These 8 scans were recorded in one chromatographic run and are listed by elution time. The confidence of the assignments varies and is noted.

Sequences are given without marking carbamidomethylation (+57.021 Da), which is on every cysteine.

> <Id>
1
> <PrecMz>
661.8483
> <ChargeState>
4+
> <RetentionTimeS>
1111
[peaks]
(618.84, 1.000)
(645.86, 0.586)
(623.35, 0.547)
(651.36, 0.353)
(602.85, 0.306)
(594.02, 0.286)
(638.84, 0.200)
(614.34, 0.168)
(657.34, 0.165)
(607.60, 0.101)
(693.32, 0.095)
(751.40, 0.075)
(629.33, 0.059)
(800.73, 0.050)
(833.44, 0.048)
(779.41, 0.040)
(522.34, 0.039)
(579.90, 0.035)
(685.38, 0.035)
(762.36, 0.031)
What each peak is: -
Assignment: not identified

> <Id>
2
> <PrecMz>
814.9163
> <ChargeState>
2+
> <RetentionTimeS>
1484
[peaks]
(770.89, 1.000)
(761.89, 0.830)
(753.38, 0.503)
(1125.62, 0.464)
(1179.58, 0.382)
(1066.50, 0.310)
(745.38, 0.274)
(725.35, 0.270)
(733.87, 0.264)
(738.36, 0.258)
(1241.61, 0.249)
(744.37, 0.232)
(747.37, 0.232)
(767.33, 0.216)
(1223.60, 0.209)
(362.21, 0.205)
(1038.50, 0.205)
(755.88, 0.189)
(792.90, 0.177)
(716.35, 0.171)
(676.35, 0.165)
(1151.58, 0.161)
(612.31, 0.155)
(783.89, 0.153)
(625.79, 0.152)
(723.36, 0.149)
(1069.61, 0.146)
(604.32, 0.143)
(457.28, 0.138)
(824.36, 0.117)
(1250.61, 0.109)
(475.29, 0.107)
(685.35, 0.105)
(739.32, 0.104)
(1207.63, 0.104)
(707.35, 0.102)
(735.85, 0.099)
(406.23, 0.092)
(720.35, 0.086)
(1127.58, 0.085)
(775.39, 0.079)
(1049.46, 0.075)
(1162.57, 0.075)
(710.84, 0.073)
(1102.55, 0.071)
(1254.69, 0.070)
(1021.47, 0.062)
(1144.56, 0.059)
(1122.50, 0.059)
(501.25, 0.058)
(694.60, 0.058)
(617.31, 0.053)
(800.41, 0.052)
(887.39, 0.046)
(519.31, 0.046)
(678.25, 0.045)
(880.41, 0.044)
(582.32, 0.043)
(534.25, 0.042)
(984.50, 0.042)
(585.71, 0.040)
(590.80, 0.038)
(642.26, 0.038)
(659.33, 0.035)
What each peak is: -
Assignment: not identified

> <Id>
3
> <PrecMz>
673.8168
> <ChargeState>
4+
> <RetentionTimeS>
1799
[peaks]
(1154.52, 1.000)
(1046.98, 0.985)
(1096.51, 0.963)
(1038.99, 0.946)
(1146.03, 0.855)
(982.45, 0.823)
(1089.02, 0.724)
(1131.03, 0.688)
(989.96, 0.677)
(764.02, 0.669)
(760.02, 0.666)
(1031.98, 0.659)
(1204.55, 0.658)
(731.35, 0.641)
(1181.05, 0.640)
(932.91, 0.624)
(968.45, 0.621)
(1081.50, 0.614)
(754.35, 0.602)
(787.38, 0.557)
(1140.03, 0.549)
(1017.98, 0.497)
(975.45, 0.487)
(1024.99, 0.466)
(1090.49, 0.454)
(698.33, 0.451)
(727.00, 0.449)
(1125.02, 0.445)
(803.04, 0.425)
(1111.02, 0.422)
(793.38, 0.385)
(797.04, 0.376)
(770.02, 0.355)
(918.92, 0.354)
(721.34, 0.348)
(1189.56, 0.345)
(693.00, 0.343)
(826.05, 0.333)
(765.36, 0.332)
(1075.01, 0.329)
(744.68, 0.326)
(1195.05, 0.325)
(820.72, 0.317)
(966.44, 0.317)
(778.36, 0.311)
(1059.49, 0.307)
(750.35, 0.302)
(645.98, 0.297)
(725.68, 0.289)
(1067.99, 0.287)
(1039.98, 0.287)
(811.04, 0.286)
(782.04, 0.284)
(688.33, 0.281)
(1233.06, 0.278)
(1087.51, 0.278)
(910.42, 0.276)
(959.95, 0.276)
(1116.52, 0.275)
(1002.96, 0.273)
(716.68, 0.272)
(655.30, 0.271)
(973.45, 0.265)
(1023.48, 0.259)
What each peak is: -
Assignment: no confident match

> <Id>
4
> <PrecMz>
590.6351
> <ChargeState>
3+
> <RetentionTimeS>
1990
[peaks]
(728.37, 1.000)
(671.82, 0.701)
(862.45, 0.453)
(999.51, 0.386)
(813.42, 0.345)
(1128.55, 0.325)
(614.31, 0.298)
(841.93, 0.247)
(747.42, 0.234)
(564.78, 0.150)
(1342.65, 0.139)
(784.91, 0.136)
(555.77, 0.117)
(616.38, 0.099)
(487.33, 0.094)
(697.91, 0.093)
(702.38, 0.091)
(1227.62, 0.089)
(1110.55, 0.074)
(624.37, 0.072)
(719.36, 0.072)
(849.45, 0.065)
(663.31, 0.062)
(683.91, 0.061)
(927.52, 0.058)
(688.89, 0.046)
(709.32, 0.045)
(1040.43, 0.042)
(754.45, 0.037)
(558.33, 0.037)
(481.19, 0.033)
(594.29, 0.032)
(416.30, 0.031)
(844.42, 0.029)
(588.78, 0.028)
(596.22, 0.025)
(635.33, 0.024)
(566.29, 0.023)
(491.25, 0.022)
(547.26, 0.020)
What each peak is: 416.30 y3 +LKR, 616.38 y5 +EA, 747.42 y6 +M, 862.45 y7 +D, 999.51 y8 +H, 1128.55 y9 +E, 564.78 y9^2+, 1227.62 y10 +V, 614.31 y10^2+, 1342.65 y11 +D, 671.82 y11^2+, 728.37 y12^2+ +L, 784.91 y13^2+ +L, 813.42 y14^2+ +G, 841.93 y15^2+ +G, 491.25 y8-H2O^2+, 1110.55 y9-H2O, 555.77 y9-H2O^2+, 663.31 y11-NH3^2+, 719.36 y12-H2O^2+
Assignment: SGGLLDVEHDMEALKR
How sure: 0.99
Other contenders: nothing close
PTMs: none | From protein: Threonine synthase 1, chloroplastic (TS1, Q9S7B5) | Position in protein: 107-122 | Protein's organism: Arabidopsis thaliana

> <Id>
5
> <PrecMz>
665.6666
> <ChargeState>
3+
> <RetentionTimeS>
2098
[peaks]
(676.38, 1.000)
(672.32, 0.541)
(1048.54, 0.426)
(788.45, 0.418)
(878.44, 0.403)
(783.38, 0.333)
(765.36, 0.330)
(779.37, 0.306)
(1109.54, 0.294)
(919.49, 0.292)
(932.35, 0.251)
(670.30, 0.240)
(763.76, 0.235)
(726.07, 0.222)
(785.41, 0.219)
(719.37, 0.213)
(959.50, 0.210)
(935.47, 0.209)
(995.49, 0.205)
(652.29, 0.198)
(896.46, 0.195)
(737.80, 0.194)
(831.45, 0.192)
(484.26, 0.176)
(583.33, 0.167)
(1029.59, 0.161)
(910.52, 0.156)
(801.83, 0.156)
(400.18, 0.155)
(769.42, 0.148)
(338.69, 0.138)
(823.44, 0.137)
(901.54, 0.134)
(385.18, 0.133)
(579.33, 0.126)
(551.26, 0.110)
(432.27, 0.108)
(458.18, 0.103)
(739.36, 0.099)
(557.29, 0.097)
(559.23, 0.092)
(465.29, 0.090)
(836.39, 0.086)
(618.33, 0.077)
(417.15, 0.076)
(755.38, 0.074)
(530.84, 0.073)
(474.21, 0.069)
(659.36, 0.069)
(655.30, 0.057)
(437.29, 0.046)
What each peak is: -
Assignment: no peptide assigned

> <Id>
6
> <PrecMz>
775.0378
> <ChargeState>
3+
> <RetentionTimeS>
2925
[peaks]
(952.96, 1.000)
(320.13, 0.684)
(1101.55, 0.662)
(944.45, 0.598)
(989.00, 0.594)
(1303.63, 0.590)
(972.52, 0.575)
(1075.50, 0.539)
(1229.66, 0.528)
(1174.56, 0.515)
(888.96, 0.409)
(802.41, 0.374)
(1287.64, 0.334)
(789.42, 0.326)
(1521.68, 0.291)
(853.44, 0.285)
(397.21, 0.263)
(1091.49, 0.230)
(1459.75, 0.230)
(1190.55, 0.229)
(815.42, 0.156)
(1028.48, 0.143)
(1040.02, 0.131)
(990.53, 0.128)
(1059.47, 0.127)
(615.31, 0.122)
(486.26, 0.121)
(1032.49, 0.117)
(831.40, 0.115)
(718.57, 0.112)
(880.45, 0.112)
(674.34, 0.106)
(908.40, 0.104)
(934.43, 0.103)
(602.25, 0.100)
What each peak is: 486.26 y4, 815.42 y7 +SLE, 944.45 y8 +E, 1075.50 y9 +M, 1174.56 y10 +V, 1287.64 y11 +L, 952.96 y18^2+, 320.13 b3 +DGF
Assignment: DGFVM[Oxidation]GEGAGVLVMESLEHAMK
How sure: 0.75
Other contenders: DGFVMGEGAGVLVM[Oxidation]ESLEHAMK, probability 0.15

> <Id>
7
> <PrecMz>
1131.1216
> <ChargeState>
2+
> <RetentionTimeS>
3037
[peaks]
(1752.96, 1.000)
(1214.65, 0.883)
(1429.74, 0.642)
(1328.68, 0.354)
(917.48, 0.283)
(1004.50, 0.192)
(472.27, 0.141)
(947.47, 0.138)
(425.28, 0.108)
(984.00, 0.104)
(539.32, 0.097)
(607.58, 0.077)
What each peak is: 917.48 y7, 1004.50 y8 +S, 1214.65 y10 +PL, 1328.68 y11 +N, 1429.74 y12 +T, 1752.96 y15 +PLL, 539.32 internal-PLLTN
Assignment: LFFTPLLTNPLSPTFYYVK
How sure: 0.90
Other contenders: nothing close
PTMs: none

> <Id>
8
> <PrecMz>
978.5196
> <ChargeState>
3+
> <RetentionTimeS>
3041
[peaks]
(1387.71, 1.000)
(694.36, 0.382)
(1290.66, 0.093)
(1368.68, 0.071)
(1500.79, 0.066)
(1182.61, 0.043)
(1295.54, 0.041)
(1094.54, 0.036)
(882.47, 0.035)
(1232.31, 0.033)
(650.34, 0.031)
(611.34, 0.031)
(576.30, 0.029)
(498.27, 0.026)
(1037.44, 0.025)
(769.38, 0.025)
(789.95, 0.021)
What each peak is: 650.34 y6, 1094.54 y10, 1290.66 y12 +PV, 1387.71 y13 +P, 694.36 y13^2+, 1500.79 y14 +L, 611.34 b6-H2O, 882.47 b9-H2O
Assignment: TVLDSLPSSISSVFLPPVDLTDLSSSTR
How sure: 0.60
Other contenders: none of these, probability 0.40

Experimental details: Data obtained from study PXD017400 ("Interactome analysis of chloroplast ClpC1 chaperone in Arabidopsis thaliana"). Species: Arabidopsis thaliana. Sample conditions: material: rosette leaf, StrepTactin affinity eluate. Protease: trypsin. These spectra were measured on Q Exactive.